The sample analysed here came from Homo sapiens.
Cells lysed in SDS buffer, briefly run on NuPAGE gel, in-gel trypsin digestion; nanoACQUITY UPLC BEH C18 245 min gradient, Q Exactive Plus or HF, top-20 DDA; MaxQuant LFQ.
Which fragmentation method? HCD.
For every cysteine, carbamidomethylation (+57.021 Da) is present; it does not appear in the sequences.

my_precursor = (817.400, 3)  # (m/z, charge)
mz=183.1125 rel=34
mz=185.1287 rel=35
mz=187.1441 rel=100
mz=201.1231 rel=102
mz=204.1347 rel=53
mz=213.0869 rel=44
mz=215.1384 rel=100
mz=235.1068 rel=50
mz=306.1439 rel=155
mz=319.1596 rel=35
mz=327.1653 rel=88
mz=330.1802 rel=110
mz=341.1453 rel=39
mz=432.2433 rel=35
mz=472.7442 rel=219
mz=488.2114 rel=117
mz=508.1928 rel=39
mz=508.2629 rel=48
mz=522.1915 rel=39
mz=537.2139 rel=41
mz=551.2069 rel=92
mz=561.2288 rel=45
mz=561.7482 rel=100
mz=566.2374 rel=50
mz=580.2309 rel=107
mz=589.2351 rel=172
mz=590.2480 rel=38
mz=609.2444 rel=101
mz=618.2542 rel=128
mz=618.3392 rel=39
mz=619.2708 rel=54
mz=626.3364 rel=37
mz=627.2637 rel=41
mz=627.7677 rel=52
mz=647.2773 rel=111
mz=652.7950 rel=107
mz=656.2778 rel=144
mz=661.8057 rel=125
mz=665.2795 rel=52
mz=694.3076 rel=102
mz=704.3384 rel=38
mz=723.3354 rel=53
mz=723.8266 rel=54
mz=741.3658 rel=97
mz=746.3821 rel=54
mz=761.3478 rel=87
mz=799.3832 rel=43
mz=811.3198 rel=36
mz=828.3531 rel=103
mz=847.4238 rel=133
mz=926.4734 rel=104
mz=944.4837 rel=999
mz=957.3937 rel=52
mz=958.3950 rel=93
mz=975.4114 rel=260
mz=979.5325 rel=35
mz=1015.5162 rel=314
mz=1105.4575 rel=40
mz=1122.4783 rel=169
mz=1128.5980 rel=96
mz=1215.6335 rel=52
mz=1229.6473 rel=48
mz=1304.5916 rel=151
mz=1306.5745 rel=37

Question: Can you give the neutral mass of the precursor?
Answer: Evaluating 3 × (m/z − 1.00728) gives 2449.178 Da.

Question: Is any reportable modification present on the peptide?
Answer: Modifications to report: none.

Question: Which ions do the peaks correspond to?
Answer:
ion	m/z
y2	204.1347
y3	319.1596
y4	432.2433
y6	746.3821
y7	847.4238
y8	944.4837
y8^2	472.7442
y9	1015.5162
y9^2	508.2629
y10	1128.5980
y11	1229.6473
b4	341.1453
b9	828.3531
b10	975.4114
b11	1122.4783
y8-H2O	926.4734
b9-NH3	811.3198
b10-H2O	957.3937
b10-NH3	958.3950
b11-NH3	1105.4575
b13-H2O	1304.5916
int(VT-H2O)	183.1125
int(LA)	185.1287
int(TL-CO)	187.1441
int(VT)	201.1231
int(PD)	213.0869
int(TL)	215.1384
int(PTQ)	327.1653

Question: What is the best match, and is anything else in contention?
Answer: AGPDTNGSQFFVTLAPTQWLDGK, near certain

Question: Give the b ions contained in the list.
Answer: b4, b9, b10 and b11.

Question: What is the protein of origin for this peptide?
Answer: Peptidyl-prolyl cis-trans isomerase-like 1 (PPIL1, Q9Y3C6), residues 103 to 125.

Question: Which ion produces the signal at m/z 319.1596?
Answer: That's y3 at m/z 319.1596, in other words the last 3 residues (DGK), charge 1+.

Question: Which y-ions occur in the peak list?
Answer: y2, y3, y4, y6, y7, y8, y9, y10 and y11.